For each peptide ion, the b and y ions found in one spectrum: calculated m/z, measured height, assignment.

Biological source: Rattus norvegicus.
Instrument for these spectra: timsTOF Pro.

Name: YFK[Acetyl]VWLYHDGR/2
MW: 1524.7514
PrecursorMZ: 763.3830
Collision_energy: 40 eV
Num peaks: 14
232.140 64 y2
311.139 100 b2
347.167 62 y3
481.245 51 b3
484.226 41 y4
580.313 54 b4
647.290 51 y5
760.374 38 y6
766.392 54 b5
879.476 43 b6
946.453 48 y7
1045.521 43 y8
1179.599 9 b8
1215.627 9 y9

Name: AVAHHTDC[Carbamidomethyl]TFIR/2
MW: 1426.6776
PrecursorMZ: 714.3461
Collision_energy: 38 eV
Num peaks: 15
379.209 57 b4
435.271 32 y3
516.268 29 b5
536.319 33 y4
617.315 30 b6
696.350 34 y5
732.342 45 b7
811.377 33 y6
892.373 26 b8
912.424 100 y7
993.421 32 b9
1049.483 44 y8
1186.542 3 y9
1253.573 8 b11
1257.579 25 y10

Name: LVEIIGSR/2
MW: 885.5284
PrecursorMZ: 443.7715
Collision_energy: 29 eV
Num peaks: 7
262.151 13 y2
319.172 20 y3
342.202 14 b3
432.257 23 y4
545.341 27 y5
674.383 100 y6
773.452 32 y7

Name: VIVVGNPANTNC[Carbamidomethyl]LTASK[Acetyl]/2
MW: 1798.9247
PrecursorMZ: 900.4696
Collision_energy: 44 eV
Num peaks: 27
189.123 66 y1
213.160 80 b2
276.155 34 y2
312.228 79 b3
347.193 51 y3
411.297 79 b4
448.240 45 y4
468.318 7 b5
561.324 32 y5
582.361 71 b6
679.414 13 b7
721.355 5 y6
750.451 30 b8
835.398 85 y7
864.494 100 b9
936.445 44 y8
965.541 41 b10
1079.584 30 b11
1121.526 38 y10
1218.578 52 y11
1239.615 8 b12
1332.621 28 y12
1352.699 27 b13
1389.643 33 y13
1453.747 14 b14
1488.711 5 y14
1524.784 20 b15

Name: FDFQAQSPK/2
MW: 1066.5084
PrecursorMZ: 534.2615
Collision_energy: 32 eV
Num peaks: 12
244.166 52 y2
263.103 59 b2
331.198 33 y3
410.171 37 b3
459.256 18 y4
530.293 51 y5
609.267 19 b5
658.352 100 y6
737.325 14 b6
805.420 51 y7
824.357 12 b7
920.447 54 y8

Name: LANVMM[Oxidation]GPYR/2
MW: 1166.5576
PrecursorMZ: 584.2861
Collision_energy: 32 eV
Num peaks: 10
299.171 60 b3
338.182 56 y2
492.257 38 y4
529.280 79 b5
639.292 100 y5
676.316 8 b6
770.332 92 y6
869.401 73 y7
983.444 58 y8
1054.481 36 y9